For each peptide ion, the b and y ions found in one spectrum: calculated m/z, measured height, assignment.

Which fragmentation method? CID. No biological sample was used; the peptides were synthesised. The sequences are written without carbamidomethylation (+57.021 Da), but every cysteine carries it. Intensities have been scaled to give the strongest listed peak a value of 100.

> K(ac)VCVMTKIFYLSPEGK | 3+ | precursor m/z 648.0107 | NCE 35
mz 204.134 intensity 3.0 ion y2
mz 215.610 intensity 1.0 ion b3²⁺
mz 270.181 intensity 7.0 ion b2
mz 397.208 intensity 3.0 ion y7²⁺
mz 430.230 intensity 16.0 ion y4
mz 445.235 intensity 7.0 ion b7²⁺
mz 470.742 intensity 5.0 ion y8²⁺
mz 501.777 intensity 14.0 ion b8²⁺
mz 517.262 intensity 31.0 ion y5
mz 527.284 intensity 3.0 ion y9²⁺
mz 529.280 intensity 5.0 ion b4
mz 575.312 intensity 17.0 ion b9²⁺
mz 591.332 intensity 7.0 ion y10²⁺
mz 630.346 intensity 41.0 ion y6
mz 641.856 intensity 4.0 ion y11²⁺
mz 656.843 intensity 2.0 ion b10²⁺
mz 660.321 intensity 6.0 ion b5
mz 707.376 intensity 12.0 ion y12²⁺
mz 713.385 intensity 8.0 ion b11²⁺
mz 756.901 intensity 18.0 ion b12²⁺
mz 761.368 intensity 9.0 ion b6
mz 793.409 intensity 40.0 ion y7
mz 805.428 intensity 2.0 ion b13²⁺
mz 836.925 intensity 100.0 ion y14²⁺
mz 886.460 intensity 7.0 ion y15²⁺
mz 889.463 intensity 15.0 ion b7
mz 898.460 intensity 30.0 ion b15²⁺
mz 940.477 intensity 27.0 ion y8
mz 1002.547 intensity 8.0 ion b8
mz 1053.562 intensity 5.0 ion y9
mz 1149.616 intensity 7.0 ion b9

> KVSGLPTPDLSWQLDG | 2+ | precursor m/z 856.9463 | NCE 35
mz 304.150 intensity 4.0 ion y3
mz 315.203 intensity 7.0 ion b3
mz 372.224 intensity 2.0 ion b4
mz 432.209 intensity 8.0 ion y4
mz 485.308 intensity 87.0 ion b5
mz 582.361 intensity 6.0 ion b6
mz 618.288 intensity 13.0 ion y5
mz 641.346 intensity 3.0 ion b12²⁺
mz 683.409 intensity 91.0 ion b7
mz 705.320 intensity 35.0 ion y6
mz 761.917 intensity 37.0 ion b14²⁺
mz 780.461 intensity 3.0 ion b8
mz 818.404 intensity 9.0 ion y7
mz 819.430 intensity 96.0 ion b15²⁺
mz 895.488 intensity 16.0 ion b9
mz 933.431 intensity 2.0 ion y8
mz 1008.572 intensity 47.0 ion b10
mz 1030.484 intensity 87.0 ion y9
mz 1095.604 intensity 31.0 ion b11
mz 1131.532 intensity 6.0 ion y10
mz 1228.584 intensity 100.0 ion y11
mz 1281.684 intensity 34.0 ion b12
mz 1341.668 intensity 3.0 ion y12
mz 1398.690 intensity 8.0 ion y13
mz 1409.742 intensity 22.0 ion b13
mz 1485.722 intensity 7.0 ion y14

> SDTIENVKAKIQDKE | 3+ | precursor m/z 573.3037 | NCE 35
mz 203.066 intensity 5.0 ion b2
mz 276.155 intensity 5.0 ion y2
mz 304.114 intensity 5.0 ion b3
mz 380.714 intensity 1.0 ion y6²⁺
mz 391.182 intensity 1.0 ion y3
mz 416.232 intensity 2.0 ion y7²⁺
mz 417.198 intensity 1.0 ion b4
mz 480.280 intensity 4.0 ion y8²⁺
mz 519.241 intensity 3.0 ion y4
mz 529.814 intensity 2.0 ion y9²⁺
mz 546.241 intensity 2.0 ion b5
mz 586.835 intensity 12.0 ion y10²⁺
mz 600.335 intensity 2.0 ion b11²⁺
mz 632.325 intensity 5.0 ion y5
mz 651.357 intensity 36.0 ion y11²⁺
mz 664.364 intensity 1.0 ion b12²⁺
mz 707.899 intensity 31.0 ion y12²⁺
mz 721.878 intensity 9.0 ion b13²⁺
mz 758.422 intensity 100.0 ion y13²⁺
mz 759.352 intensity 19.0 ion b7
mz 760.420 intensity 3.0 ion y6
mz 785.925 intensity 14.0 ion b14²⁺
mz 815.936 intensity 4.0 ion y14²⁺
mz 831.457 intensity 2.0 ion y7
mz 959.552 intensity 2.0 ion y8

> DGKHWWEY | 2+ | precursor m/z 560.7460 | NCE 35
mz 182.081 intensity 14.0 ion y1
mz 301.151 intensity 2.0 ion b3
mz 311.124 intensity 5.0 ion y2
mz 405.688 intensity 6.0 ion b6²⁺
mz 438.210 intensity 11.0 ion b4
mz 470.209 intensity 62.0 ion b7²⁺
mz 474.722 intensity 3.0 ion y6²⁺
mz 497.203 intensity 7.0 ion y3
mz 503.233 intensity 100.0 ion y7²⁺
mz 624.289 intensity 15.0 ion b5
mz 683.282 intensity 4.0 ion y4
mz 810.368 intensity 35.0 ion b6
mz 820.341 intensity 5.0 ion y5
mz 939.411 intensity 19.0 ion b7

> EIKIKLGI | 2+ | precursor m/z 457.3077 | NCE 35
mz 132.102 intensity 6.2 ion y1
mz 215.655 intensity 2.5 ion y4²⁺
mz 242.660 intensity 10.0 ion b4²⁺
mz 243.134 intensity 11.2 ion b2
mz 336.244 intensity 20.0 ion y6²⁺
mz 371.229 intensity 3.8 ion b3
mz 391.760 intensity 78.8 ion b7²⁺
mz 392.786 intensity 100.0 ion y7²⁺
mz 430.302 intensity 17.5 ion y4
mz 543.386 intensity 33.7 ion y5
mz 671.481 intensity 22.5 ion y6
mz 782.513 intensity 26.2 ion b7
mz 784.565 intensity 1.2 ion y7

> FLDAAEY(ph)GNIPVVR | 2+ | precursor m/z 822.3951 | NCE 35
mz 261.160 intensity 1.0 ion b2
mz 274.187 intensity 2.0 ion y2
mz 373.256 intensity 1.0 ion y3
mz 376.187 intensity 4.0 ion b3
mz 447.224 intensity 2.0 ion b4
mz 470.309 intensity 100.0 ion y4
mz 518.261 intensity 4.0 ion b5
mz 583.393 intensity 8.0 ion y5
mz 599.287 intensity 1.0 ion y10²⁺
mz 634.805 intensity 2.0 ion y11²⁺
mz 647.304 intensity 4.0 ion b6
mz 692.319 intensity 3.0 ion y12²⁺
mz 697.436 intensity 3.0 ion y6
mz 748.861 intensity 2.0 ion y13²⁺
mz 754.457 intensity 16.0 ion y7
mz 890.333 intensity 7.0 ion b7
mz 947.355 intensity 2.0 ion b8
mz 997.487 intensity 15.0 ion y8
mz 1061.398 intensity 7.0 ion b9
mz 1126.529 intensity 14.0 ion y9
mz 1174.482 intensity 67.0 ion b10
mz 1197.566 intensity 13.0 ion y10
mz 1268.604 intensity 4.0 ion y11
mz 1370.603 intensity 2.0 ion b12
mz 1383.630 intensity 3.0 ion y12
mz 1469.671 intensity 7.0 ion b13

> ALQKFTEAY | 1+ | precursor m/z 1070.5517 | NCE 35
mz 313.187 intensity 2.0 ion b3
mz 441.282 intensity 6.0 ion b4
mz 588.350 intensity 25.0 ion b5
mz 630.277 intensity 1.0 ion y5
mz 689.398 intensity 17.0 ion b6
mz 758.372 intensity 16.0 ion y6
mz 818.441 intensity 59.0 ion b7
mz 886.430 intensity 5.0 ion y7
mz 889.478 intensity 100.0 ion b8

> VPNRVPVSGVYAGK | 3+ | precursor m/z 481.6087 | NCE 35
mz 197.128 intensity 3.2 ion b2
mz 275.171 intensity 1.6 ion y3
mz 283.674 intensity 7.9 ion b5²⁺
mz 332.200 intensity 19.1 ion b6²⁺
mz 341.182 intensity 6.4 ion y7²⁺
mz 381.735 intensity 36.5 ion b7²⁺
mz 425.251 intensity 9.5 ion b8²⁺
mz 438.235 intensity 7.9 ion y4
mz 439.243 intensity 25.4 ion y9²⁺
mz 453.761 intensity 6.4 ion b9²⁺
mz 467.272 intensity 3.2 ion b4
mz 503.296 intensity 3.2 ion b10²⁺
mz 537.303 intensity 3.2 ion y5
mz 566.341 intensity 22.2 ion b5
mz 584.827 intensity 3.2 ion b11²⁺
mz 594.325 intensity 9.5 ion y6
mz 623.849 intensity 42.9 ion y12²⁺
mz 648.857 intensity 1.6 ion b13²⁺
mz 663.394 intensity 6.4 ion b6
mz 672.375 intensity 100.0 ion y13²⁺
mz 681.357 intensity 39.7 ion y7
mz 762.462 intensity 6.4 ion b7
mz 780.425 intensity 3.2 ion y8
mz 877.478 intensity 6.4 ion y9

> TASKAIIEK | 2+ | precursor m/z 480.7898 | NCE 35
mz 147.113 intensity 9.2 ion y1
mz 173.092 intensity 12.3 ion b2
mz 260.124 intensity 4.6 ion b3
mz 276.155 intensity 9.2 ion y2
mz 351.231 intensity 1.5 ion y6²⁺
mz 388.219 intensity 7.7 ion b4
mz 389.239 intensity 15.4 ion y3
mz 394.747 intensity 100.0 ion y7²⁺
mz 407.737 intensity 1.5 ion b8²⁺
mz 430.266 intensity 20.0 ion y8²⁺
mz 459.256 intensity 15.4 ion b5
mz 502.324 intensity 10.8 ion y4
mz 572.340 intensity 10.8 ion b6
mz 573.361 intensity 35.4 ion y5
mz 685.424 intensity 16.9 ion b7
mz 701.456 intensity 18.5 ion y6
mz 788.488 intensity 47.7 ion y7
mz 814.467 intensity 18.5 ion b8

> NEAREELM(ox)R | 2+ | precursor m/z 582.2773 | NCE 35
mz 435.238 intensity 9.1 ion y3
mz 460.735 intensity 100.0 ion y7²⁺
mz 564.281 intensity 27.3 ion y4
mz 729.316 intensity 18.2 ion b6
mz 989.436 intensity 9.1 ion b8

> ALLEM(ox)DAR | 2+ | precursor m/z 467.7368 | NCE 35
mz 175.119 intensity 3.0 ion y1
mz 185.128 intensity 22.0 ion b2
mz 246.156 intensity 16.0 ion y2
mz 254.613 intensity 1.0 ion y4²⁺
mz 298.213 intensity 11.0 ion b3
mz 361.183 intensity 6.0 ion y3
mz 375.676 intensity 100.0 ion y6²⁺
mz 427.255 intensity 10.0 ion b4
mz 432.218 intensity 10.0 ion y7²⁺
mz 508.218 intensity 13.0 ion y4
mz 574.291 intensity 2.0 ion b5
mz 637.261 intensity 35.0 ion y5
mz 689.317 intensity 10.0 ion b6
mz 750.345 intensity 50.0 ion y6
mz 760.355 intensity 2.0 ion b7

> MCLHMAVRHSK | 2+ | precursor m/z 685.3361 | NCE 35
mz 234.145 intensity 7.7 ion y2
mz 292.078 intensity 20.5 ion b2
mz 371.204 intensity 15.4 ion y3
mz 372.653 intensity 5.1 ion b6²⁺
mz 405.162 intensity 15.4 ion b3
mz 483.259 intensity 35.9 ion y8²⁺
mz 500.238 intensity 2.6 ion b8²⁺
mz 527.305 intensity 56.4 ion y4
mz 539.801 intensity 48.7 ion y9²⁺
mz 542.221 intensity 38.5 ion b4
mz 568.767 intensity 48.7 ion b9²⁺
mz 612.283 intensity 100.0 ion b10²⁺
mz 619.816 intensity 23.1 ion y10²⁺
mz 626.373 intensity 35.9 ion y5
mz 673.262 intensity 38.5 ion b5
mz 697.410 intensity 69.2 ion y6
mz 744.299 intensity 33.3 ion b6
mz 828.451 intensity 84.6 ion y7
mz 843.367 intensity 43.6 ion b7
mz 965.510 intensity 53.9 ion y8
mz 999.469 intensity 41.0 ion b8
mz 1078.594 intensity 23.1 ion y9
mz 1136.527 intensity 20.5 ion b9
mz 1223.559 intensity 5.1 ion b10

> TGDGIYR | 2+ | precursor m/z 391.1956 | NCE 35
mz 159.076 intensity 36.4 ion b2
mz 175.119 intensity 9.1 ion y1
mz 274.103 intensity 47.3 ion b3
mz 312.161 intensity 10.9 ion y5²⁺
mz 331.125 intensity 10.9 ion b4
mz 338.182 intensity 67.3 ion y2
mz 340.672 intensity 3.6 ion y6²⁺
mz 444.209 intensity 21.8 ion b5
mz 451.266 intensity 12.7 ion y3
mz 508.288 intensity 69.1 ion y4
mz 607.272 intensity 3.6 ion b6
mz 623.315 intensity 100.0 ion y5
mz 680.336 intensity 20.0 ion y6